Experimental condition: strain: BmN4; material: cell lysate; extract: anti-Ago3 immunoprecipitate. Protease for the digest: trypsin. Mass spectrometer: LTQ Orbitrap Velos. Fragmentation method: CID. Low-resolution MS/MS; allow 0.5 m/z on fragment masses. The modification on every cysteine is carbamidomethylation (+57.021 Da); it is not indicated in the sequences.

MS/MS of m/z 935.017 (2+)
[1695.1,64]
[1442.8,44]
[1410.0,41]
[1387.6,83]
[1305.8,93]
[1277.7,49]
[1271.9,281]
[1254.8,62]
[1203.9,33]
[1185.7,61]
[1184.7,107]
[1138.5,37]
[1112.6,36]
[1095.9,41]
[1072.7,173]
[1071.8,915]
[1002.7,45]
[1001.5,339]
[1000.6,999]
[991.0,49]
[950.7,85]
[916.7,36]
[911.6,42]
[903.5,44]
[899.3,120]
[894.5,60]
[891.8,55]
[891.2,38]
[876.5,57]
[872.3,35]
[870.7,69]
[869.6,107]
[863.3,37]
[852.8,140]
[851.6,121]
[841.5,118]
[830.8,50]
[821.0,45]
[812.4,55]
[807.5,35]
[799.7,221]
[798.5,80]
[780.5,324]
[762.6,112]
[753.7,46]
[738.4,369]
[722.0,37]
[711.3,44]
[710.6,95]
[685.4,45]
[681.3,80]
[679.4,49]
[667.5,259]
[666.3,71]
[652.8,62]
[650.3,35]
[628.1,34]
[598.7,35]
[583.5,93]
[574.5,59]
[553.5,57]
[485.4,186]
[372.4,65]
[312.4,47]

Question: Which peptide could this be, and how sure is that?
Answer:
1. LAGWGLSIAPETVNLTAR (confident, 99%)

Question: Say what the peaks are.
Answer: 574.5 [y5], 903.5 [y8], 1000.6 [y9], 1071.8 [y10], 1184.7 [y11], 1271.9 [y12], 485.4 [b5], 685.4 [b7], 798.5 [b8], 869.6 [b9], 1410.0 [b14], 1695.1 [b17], 1254.8 [y12-NH3], 667.5 [b7-H2O], 780.5 [b8-H2O], 851.6 [b9-H2O], 1277.7 [b13-H2O], 870.7 [b9 13C], 1001.5 [y9 13C], 1072.7 [y10 13C], 1185.7 [y11 13C]

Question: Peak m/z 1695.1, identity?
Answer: At m/z 1695.1 the ion is b17, which denotes the first 17 residues (LAGWGLSIAPETVNLTA), charge 1+.